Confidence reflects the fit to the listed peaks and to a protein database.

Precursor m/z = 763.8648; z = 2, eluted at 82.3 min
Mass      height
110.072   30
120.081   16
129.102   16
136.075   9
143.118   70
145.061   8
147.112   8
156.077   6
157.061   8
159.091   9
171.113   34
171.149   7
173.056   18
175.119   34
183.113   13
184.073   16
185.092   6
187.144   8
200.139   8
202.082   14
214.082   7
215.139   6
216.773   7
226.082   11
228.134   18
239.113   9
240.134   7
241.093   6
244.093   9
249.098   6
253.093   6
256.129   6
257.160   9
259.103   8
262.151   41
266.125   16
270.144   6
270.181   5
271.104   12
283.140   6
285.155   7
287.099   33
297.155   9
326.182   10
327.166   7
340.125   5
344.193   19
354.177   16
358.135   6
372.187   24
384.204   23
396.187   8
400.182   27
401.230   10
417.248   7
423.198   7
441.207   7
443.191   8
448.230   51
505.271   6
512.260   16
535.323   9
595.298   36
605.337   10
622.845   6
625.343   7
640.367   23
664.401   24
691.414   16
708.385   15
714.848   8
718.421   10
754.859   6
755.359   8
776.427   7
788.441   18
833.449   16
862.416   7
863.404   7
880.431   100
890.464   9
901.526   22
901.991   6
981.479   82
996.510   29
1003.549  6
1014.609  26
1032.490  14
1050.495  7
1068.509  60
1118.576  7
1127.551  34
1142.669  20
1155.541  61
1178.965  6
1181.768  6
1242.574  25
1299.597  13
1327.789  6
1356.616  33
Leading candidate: GLGGSSSTN[Deamidated]GLFWSR 0.90
Monoisotopic mass: 1525.7161 Da
Share of listed intensity explained: 53%
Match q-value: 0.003
Protein match: Gmc oxidoreductase (A0A0F7SVI0)
Protein's organism: Phaffia rhodozyma
Marked peaks: 120.081 (immonium F), 143.118 (a2), 145.061 (internal GS), 159.091 (immonium W), 171.113 (b2), 173.056 (internal N[Deamidated]G), 175.119 (y1), 184.073 (internal GGS-18), 200.139 (a3), 202.082 (internal GGS), 228.134 (b3), 257.160 (a4), 262.151 (y2), 285.155 (b4), 344.193 (a5), 354.177 (b5-18), 372.187 (b5), 441.207 (b6-18), 448.230 (y3), 595.298 (y4), 708.385 (y5), 754.859 (precursor-18^2), 755.359 (precursor-18^2 M+1), 862.416 (y7-18), 863.404 (y7-17), 880.431 (y7), 981.479 (y8), 1050.495 (y9-18), 1068.509 (y9), 1155.541 (y10), 1242.574 (y11), 1299.597 (y12), 1356.616 (y13)

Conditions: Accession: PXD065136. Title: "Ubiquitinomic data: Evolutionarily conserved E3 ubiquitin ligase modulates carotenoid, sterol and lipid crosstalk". The sample is from Phaffia rhodozyma. Sample details: strain: CBS 6938; material: cells; time: 12 h culture; extract: K-ε-GG ubiquitin remnant peptide enrichment. Protease: trypsin. MS instrument: Q Exactive HF-X | fragmentation: HCD.